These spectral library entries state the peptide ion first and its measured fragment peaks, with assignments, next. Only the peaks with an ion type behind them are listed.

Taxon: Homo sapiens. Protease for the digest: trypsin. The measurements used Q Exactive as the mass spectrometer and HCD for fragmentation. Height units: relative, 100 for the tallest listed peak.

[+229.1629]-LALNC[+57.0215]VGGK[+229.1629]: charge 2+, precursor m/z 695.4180
230.170 (100) whole tag
315.259 (23) a1+
343.254 (31) b1+
376.275 (21) y1+
386.297 (6) a2+
414.291 (29) b2+
433.297 (8) y2+
490.319 (30) y3+
499.381 (4) a3+
527.374 (12) b3+
589.388 (9) y4+
641.420 (9) b4+
686.904 (8) precursor-NH3++
749.415 (9) y5+
773.452 (6) a5+
801.450 (14) b5+
863.459 (15) y6+
872.520 (4) a6+
900.511 (4) b6+
976.545 (12) y7+
1047.580 (17) y8+
Conf.: 0.99

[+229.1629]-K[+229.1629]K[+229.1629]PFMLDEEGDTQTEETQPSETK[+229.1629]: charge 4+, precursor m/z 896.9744
230.114 (7) TQ internal
230.170 (19) whole tag
231.097 (8) TE internal
376.275 (14) y1+
395.728 (12) y5++
450.753 (6) y6-H2O++
477.323 (18) y2+
516.657 (6) b7+++
594.906 (6) b4++
602.684 (10) b9+++
606.365 (14) y3+
660.034 (17) b11+++
660.427 (8) b5++
693.396 (26) y4+
693.720 (10) b12+++
736.406 (10) b13+++
772.436 (6) y5-H2O+
774.482 (32) b7++
790.450 (100) y5+
839.001 (16) b8++
901.482 (7) y6-NH3+
903.526 (13) b9++
932.036 (7) b10++
944.681 (6) b2+
989.548 (36) b11++
1031.068 (9) b12-H2O++
1040.074 (11) b12++
1104.102 (17) b13++
1219.141 (8) b15++
1325.189 (5) b17-H2O++
Conf.: 0.99

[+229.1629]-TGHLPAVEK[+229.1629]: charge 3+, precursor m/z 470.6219
230.170 (100) whole tag
263.152 (19) b3++
331.218 (10) b1+
376.276 (75) y1+
388.239 (28) b2+
487.308 (9) y2-H2O+
497.303 (42) a3+
505.318 (40) y2+
525.298 (69) b3+
604.387 (38) y3+
610.389 (13) a4+
638.383 (13) b4+
675.426 (22) y4+
772.476 (16) y5+
Conf.: 0.99

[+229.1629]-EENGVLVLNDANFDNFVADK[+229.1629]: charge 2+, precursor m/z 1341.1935
230.170 (71) whole tag
331.218 (16) a1+
359.213 (26) b1+
376.276 (100) y1+
460.260 (10) a2+
488.255 (21) b2+
491.303 (20) y2+
562.340 (49) y3+
574.303 (6) a3+
602.299 (24) b3+
631.325 (6) a4+
659.320 (51) b4+
661.409 (21) y4+
730.393 (52) a5+
758.388 (94) b5+
808.475 (13) y5+
843.477 (7) a6+
854.448 (7) b6-NH3+
871.472 (98) b6+
922.520 (27) y6+
942.547 (6) a7+
953.516 (5) b7-NH3+
970.540 (60) b7+
1037.552 (10) y7+
1083.625 (18) b8+
1184.610 (8) y8+
1197.665 (7) b9+
1298.652 (6) y9+
1312.691 (22) b10+
1332.684 (8) precursor-NH3++
1369.693 (14) y10+
1497.764 (6) b12+
1598.765 (9) y12+
1711.842 (9) y13+
1742.845 (6) b14-NH3+
Conf.: 0.99